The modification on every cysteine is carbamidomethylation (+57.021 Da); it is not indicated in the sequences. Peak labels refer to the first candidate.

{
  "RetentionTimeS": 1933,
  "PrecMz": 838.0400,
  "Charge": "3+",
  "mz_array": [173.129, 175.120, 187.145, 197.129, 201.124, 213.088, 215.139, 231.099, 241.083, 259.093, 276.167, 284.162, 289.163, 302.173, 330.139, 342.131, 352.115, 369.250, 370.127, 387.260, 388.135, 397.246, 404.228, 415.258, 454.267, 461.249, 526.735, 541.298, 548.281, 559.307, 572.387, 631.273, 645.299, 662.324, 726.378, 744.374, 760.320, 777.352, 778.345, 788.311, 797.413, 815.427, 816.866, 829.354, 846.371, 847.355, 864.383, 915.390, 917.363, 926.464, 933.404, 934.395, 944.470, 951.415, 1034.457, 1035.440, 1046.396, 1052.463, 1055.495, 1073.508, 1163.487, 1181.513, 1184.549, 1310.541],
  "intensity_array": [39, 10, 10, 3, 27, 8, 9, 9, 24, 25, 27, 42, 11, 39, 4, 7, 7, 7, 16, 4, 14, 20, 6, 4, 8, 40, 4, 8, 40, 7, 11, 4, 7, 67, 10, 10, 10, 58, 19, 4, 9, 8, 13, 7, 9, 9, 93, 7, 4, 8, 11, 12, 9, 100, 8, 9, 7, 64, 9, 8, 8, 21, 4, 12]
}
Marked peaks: 175.12 y1 +R, 276.17 y2 +T, 404.23 y3 +Q, 461.25 y4 +G, 548.28 y5 +S, 662.32 y6 +N, 777.35 y7 +D, 864.38 y8 +S, 951.42 y9 +S, 1052.46 y10 +T, 526.74 y10(2+), 1181.51 y11 +E, 1310.54 y12 +E, 201.12 b2 +SL, 302.17 b3 +T, 415.26 b4 +L, 559.31 b6 +GS, 815.43 b9 +GQA, 944.47 b10 +E, 1073.51 b11 +E, 645.30 y6-NH3, 760.32 y7-NH3, 846.37 y8-H2O, 847.36 y8-NH3, 933.40 y9-H2O, 934.40 y9-NH3, 1034.46 y10-H2O, 1035.44 y10-NH3, 1163.49 y11-H2O, 284.16 b3-H2O, 397.25 b4-H2O, 454.27 b5-H2O, 541.30 b6-H2O, 726.38 b8-H2O, 797.41 b9-H2O, 926.46 b10-H2O, 1055.50 b11-H2O, 1184.55 b12-H2O, 173.13 a2, 387.26 a4, 187.15 internal-LT-CO, 197.13 internal-LT-H2O, 213.09 internal-ET-H2O, 215.14 internal-LT, 231.10 internal-ET, 241.08 internal-EE-H2O, 259.09 internal-EE, 330.14 internal-GSGQ, 370.13 internal-EEE-H2O, 388.14 internal-EEE
Ranked matches: {"SLTLGSGQAEEEEETSSDNSGQTR": "very high"}
Modifications: none
Chemical formula: C97H158N30O48
Mass error: +5.4 ppm
Matched intensity: 90%
Bond coverage: 19 of 23

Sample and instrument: The sample was prepared from Homo sapiens. Acquired with HCD fragmentation.